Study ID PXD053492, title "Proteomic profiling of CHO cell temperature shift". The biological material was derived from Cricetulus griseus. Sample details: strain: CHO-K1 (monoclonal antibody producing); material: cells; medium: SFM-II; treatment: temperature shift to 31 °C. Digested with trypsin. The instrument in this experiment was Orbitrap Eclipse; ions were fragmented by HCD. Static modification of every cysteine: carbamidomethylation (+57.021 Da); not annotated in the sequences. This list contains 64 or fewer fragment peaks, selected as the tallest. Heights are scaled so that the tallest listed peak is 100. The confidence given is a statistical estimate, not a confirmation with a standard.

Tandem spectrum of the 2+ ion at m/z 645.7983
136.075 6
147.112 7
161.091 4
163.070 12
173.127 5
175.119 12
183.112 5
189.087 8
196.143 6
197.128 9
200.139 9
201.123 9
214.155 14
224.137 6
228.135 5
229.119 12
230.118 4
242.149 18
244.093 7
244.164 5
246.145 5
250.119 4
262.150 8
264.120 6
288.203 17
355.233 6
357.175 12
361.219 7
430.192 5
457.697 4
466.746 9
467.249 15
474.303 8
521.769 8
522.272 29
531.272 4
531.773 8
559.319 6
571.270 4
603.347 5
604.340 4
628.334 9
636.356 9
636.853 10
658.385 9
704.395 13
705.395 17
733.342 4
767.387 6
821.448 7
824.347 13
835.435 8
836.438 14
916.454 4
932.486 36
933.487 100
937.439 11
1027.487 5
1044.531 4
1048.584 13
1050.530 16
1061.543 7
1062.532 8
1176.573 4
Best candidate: GKEDPWNSITSG
Posterior probability: 65%
Other candidates: another sequence or form 35%
Precursor neutral mass: 1289.582 Da
Fragment ions:
m/z 163.070: y2
m/z 264.120: y3
m/z 430.192: b4
m/z 457.697: b8²⁺
m/z 1027.487: b9